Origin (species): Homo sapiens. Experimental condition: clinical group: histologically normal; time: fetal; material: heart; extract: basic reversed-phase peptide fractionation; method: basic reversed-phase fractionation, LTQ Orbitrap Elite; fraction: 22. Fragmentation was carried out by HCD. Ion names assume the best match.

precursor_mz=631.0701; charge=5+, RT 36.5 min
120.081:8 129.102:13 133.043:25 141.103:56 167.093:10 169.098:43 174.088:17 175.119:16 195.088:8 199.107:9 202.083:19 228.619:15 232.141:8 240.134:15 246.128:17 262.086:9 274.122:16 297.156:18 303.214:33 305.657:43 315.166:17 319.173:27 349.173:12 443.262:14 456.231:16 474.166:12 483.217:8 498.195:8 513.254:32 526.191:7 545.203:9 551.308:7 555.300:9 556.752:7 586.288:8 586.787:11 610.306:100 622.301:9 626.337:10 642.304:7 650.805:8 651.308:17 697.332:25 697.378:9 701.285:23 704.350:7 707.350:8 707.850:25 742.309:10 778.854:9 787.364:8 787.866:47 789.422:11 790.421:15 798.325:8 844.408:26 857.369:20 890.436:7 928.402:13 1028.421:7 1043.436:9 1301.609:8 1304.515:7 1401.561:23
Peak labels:
- Imm-F, 120.081
- Imm-C(cam), 133.043
- a2+, 141.103
- GH-CO internal, 167.093
- b2+, 169.098
- y1+, 175.119
- GH internal, 195.088
- PT internal, 199.107
- y4++, 228.619
- y2+, 232.141
- b3+, 240.134
- TC(cam) internal, 262.086
- b4+, 297.156
- y6++, 305.657
- y3+, 319.173
- y7++, 349.173
- y4+, 456.231
- PTC(cam)D internal, 474.166
- b10++, 483.217
- y5+, 513.254
- PTC(cam)DA internal, 545.203
- b11++, 556.752
- y6+, 610.306
- y7+, 697.332
- y13++, 701.285
- b8+, 704.350
- y15++, 798.325
- y8+, 857.369
- y9+, 928.402
- y10+, 1043.436
- y12+, 1304.515
- y13+, 1401.561
Rank 1: PAAGQAAHTC(cam)FLDTDGHPTC(cam)DAC(cam)SPGHSGR - 99%
Modified residues: carbamidomethylation on C10, carbamidomethylation on C20 and carbamidomethylation on C23
Mass error: +1.6 ppm
Protein match: Basement membrane-specific heparan sulfate proteoglycan core protein (HSPG2, P98160)
Protein positions: 1215-1244
Taxon: Homo sapiens